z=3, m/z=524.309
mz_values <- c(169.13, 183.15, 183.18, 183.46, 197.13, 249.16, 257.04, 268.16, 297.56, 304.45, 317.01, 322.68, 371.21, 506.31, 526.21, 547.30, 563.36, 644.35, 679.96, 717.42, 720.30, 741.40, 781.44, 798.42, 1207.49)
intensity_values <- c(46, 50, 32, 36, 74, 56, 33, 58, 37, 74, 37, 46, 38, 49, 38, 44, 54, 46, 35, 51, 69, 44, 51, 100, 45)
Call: RAMITPALREALTK, probability 60% / something else, probability 40%
Measured neutral mass: 1569.905 Da
Ion assignments: b7^2 371.21 | y6 717.42 | b7 741.40

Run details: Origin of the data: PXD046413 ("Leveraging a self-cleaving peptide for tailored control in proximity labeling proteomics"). The material is from Homo sapiens. Conditions of this sample: material: cells; extract: streptavidin pull-down of biotinylated proteins. The sample was digested using trypsin. Instrument used: Q Exactive HF. Peaks come from MaxQuant's processed lists, in which most multiply charged fragments are given as 1+.